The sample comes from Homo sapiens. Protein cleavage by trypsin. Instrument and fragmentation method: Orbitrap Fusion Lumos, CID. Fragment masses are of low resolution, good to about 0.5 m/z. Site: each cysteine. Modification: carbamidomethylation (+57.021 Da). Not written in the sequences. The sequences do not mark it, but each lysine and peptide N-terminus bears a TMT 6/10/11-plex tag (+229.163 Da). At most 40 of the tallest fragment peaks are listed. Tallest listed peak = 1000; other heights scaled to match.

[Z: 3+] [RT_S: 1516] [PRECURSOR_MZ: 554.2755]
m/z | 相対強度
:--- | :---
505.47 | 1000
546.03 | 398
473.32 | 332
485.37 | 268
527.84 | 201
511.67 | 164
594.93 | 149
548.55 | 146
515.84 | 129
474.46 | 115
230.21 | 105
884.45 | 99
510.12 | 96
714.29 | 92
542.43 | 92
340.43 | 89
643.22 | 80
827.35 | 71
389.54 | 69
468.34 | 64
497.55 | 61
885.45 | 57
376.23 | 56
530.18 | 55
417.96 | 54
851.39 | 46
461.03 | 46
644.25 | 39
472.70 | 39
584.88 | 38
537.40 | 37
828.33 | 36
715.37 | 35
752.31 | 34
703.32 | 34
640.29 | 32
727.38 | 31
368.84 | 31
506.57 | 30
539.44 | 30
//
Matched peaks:
- 368.84: y5-H3PO4++
- 376.23: y1
- 417.96: y5++
- 473.32: y2
- 511.67: b7++
- 542.43: y3-H3PO4
- 546.03: b8-H3PO4++
- 548.55: prec-H2O+++
- 594.93: b8++
- 640.29: y3
- 643.22: b9++ or y9++
- 714.29: b4
- 715.37: b4 isotope
- 827.35: b5
- 828.33: b5 isotope
Top hit: FS[+79.9663]GLLHGS[+79.9663]PK
Confidence: very likely
Modified residues: phosphorylation on S2 and phosphorylation on S8 | Elemental formula: C64[13C]8H117N15[15N]2O23P2 | Theoretical neutral mass: 1659.8193 Da | Precursor error: -8.8 ppm | Source protein: Proline-serine-threonine phosphatase-interacting protein 1 (PSTPIP1, O43586) | Organism: Homo sapiens | Order taken from the database: F1-L4, H6-G7